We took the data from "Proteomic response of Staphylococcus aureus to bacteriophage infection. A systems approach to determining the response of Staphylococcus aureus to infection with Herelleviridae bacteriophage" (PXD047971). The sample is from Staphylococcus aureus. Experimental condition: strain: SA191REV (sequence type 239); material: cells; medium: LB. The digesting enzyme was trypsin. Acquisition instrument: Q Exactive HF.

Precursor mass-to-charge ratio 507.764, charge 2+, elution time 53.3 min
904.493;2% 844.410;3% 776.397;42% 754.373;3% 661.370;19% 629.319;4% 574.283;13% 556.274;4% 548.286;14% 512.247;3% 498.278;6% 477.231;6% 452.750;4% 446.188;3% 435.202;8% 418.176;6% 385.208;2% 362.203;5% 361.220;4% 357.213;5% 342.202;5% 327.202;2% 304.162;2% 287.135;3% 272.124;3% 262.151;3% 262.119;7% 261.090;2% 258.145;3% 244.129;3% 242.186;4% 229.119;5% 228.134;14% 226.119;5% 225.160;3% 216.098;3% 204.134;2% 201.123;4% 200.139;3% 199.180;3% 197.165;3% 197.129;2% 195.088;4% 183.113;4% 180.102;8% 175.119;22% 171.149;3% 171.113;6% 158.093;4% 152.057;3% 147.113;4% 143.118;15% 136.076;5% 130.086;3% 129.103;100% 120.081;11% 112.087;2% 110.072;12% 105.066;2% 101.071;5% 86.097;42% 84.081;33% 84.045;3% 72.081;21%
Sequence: GLSQMHVSR
Chance of being right: 0.90
Calculated monoisotopic mass: 1013.5076 Da
Explained intensity: 28%
Measured neutral mass: 1013.513 Da
Specificity: one end was not made by the enzyme
Matched peaks:
72.081 → imm. V
84.045 → imm. Q-NH3
86.097 → imm. L/I
101.071 → imm. Q
110.072 → imm. H
112.087 → imm. R-NH3
143.118 → a2
158.093 → y1-NH3
171.113 → b2
175.119 → y1
258.145 → b3
262.151 → y2
361.220 → y3
498.278 → y4
629.319 → y5
844.410 → y7